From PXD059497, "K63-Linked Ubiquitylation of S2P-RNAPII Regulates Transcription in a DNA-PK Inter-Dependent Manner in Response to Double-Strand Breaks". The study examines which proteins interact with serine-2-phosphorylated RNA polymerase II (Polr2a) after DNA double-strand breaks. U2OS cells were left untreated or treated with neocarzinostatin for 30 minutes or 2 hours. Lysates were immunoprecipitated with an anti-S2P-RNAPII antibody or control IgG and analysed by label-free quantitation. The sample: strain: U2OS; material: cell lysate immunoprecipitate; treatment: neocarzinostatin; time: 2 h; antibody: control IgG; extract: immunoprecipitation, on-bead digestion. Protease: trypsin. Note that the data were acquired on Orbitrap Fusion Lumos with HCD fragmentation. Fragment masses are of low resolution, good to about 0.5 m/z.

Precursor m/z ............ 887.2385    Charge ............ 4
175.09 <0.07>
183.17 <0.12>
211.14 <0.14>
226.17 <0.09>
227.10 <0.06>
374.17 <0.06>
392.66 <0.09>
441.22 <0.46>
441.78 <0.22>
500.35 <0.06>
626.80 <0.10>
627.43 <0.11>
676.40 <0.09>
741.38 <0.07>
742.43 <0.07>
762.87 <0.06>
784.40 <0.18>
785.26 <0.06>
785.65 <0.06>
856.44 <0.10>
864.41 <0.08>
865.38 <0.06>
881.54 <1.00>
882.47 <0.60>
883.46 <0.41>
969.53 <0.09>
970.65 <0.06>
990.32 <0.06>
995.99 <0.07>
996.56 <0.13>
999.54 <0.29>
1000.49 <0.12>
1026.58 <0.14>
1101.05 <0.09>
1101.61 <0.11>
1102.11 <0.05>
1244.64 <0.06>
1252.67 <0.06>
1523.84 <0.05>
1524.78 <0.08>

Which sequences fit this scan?
  IKREVDDLGPEVGDIKIIPLYSTLPPQQQQR, probability 0.99

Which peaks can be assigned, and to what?
y7 881.54; y7 isotope 882.47; y7(2+) 441.22; y6 784.40; b9 1026.58; b20(2+) 1101.61; b7 856.44; b11(2+) or b17(3+) 626.80; b12(2+) 676.40; y6(2+) 392.66; b8 969.53; y7-17 864.41; b6 741.38; b18(2+) 995.99; y1 175.09; b14(2+) 762.87; y6 isotope 785.26; b11 1252.67; b8 isotope 970.65; b14 1523.84

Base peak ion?
m/z 881.54 is due to y7, that is, the last 7 residues (PPQQQQR), charge 1+.

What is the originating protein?
ATP-dependent RNA helicase DHX15 (DHX15, O43143), residues 369 to 399.